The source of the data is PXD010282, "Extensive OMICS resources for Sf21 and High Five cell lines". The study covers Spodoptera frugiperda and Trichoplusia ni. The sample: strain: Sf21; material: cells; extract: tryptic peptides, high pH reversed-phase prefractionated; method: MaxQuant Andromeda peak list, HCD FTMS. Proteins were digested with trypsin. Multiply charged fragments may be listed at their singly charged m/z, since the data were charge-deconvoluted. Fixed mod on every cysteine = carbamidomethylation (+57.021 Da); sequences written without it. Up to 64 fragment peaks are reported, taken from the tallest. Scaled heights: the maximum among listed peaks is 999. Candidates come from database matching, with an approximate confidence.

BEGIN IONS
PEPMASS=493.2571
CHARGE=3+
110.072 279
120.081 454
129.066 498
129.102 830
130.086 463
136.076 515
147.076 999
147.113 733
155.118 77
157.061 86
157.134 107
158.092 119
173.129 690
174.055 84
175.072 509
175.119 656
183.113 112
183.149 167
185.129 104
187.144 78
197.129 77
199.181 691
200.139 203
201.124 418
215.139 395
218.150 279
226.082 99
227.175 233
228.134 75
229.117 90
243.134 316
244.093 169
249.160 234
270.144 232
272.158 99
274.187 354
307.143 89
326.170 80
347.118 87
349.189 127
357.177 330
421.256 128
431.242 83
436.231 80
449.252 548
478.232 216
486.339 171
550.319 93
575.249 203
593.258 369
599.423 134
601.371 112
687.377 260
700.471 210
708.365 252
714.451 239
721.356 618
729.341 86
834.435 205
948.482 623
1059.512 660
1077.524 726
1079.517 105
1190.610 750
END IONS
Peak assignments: 129.102: y1-H2O | 130.086: y1-NH3 | 147.076: a2 | 147.113: y1 | 157.061: b2-H2O | 175.072: b2 | 199.181: int(II-CO) | 200.139: y2-H2O | 201.124: y2-NH3 | 215.139: int(IE-CO) | 218.150: y2 | 226.082: int(EN-H2O) | 227.175: int(II) | 228.134: int(NI) | 243.134: int(IE) | 244.093: int(EN) | 270.144: b3-H2O | 349.189: y3 | 357.177: int(IEN) | 478.232: y4 | 575.249: y5-H2O | 593.258: y5 | 721.356: y6 | 834.435: y7 | 948.482: y8 | 1059.512: y9-H2O | 1077.524: y9 | 1190.610: y10
Assignment: SSIIENIKDEMAK
Confidence in the match: confident, 99%
Mods: none; Chemical formula: C62H108N16O23S; Precursor mass error: +0.1 ppm; Bonds covered: 11 of 12; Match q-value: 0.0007; Measured neutral mass: 1476.749 Da; Specificity: one end was not made by the enzyme; Residues whose order the peaks leave open: none